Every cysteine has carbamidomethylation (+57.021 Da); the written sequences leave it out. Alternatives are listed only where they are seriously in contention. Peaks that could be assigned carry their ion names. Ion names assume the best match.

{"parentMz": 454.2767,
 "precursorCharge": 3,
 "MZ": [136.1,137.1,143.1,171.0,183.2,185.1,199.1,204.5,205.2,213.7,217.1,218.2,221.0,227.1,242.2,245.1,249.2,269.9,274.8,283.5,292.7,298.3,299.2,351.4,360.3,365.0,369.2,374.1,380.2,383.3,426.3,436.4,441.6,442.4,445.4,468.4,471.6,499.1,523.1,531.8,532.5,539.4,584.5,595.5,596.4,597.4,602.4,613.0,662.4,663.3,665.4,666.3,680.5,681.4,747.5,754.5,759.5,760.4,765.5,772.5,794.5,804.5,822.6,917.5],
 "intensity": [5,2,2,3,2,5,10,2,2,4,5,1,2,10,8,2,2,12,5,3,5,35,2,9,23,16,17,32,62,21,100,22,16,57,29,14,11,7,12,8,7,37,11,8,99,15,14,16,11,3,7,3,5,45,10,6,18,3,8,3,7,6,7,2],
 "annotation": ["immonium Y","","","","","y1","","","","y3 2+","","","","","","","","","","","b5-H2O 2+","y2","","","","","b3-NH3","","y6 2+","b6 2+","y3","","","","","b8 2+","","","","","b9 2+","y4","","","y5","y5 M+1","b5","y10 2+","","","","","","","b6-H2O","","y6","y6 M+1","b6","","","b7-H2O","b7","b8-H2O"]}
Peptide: K[+8.0142]K[+8.0142]LSEYGLQLR[+10.0083]
Est. probability: 0.99
Modifications: a heavy SILAC label on K1, a heavy SILAC label on K2 and a heavy SILAC label on R11
Molecular formula: C42[13C]18H103N9[15N]8O17
Theoretical neutral mass: 1359.8085 Da
Precursor mass error: -0.1 ppm
Intensity explained: 54%
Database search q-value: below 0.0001
Observed mass: 1359.808 Da
Residues the ladder does not order: K2-E5

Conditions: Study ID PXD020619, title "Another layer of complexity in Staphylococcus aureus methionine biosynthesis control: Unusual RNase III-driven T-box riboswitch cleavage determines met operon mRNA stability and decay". Species sampled: Staphylococcus aureus subsp. aureus str. Newman. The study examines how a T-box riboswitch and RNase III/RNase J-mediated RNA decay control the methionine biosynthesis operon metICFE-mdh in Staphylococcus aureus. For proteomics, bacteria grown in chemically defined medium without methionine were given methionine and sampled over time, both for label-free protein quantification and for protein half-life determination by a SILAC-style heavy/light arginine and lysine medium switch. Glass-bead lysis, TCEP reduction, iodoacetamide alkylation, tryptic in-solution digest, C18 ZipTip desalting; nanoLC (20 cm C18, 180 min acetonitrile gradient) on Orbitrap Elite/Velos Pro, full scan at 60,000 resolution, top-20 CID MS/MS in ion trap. Experimental condition: strain: Newman; material: cells; medium: chemically defined medium without methionine; treatment: methionine addition after methionine deprivation; dose: 10 mM methionine. Digest: trypsin. Fragment masses are of low resolution, good to about 0.5 m/z.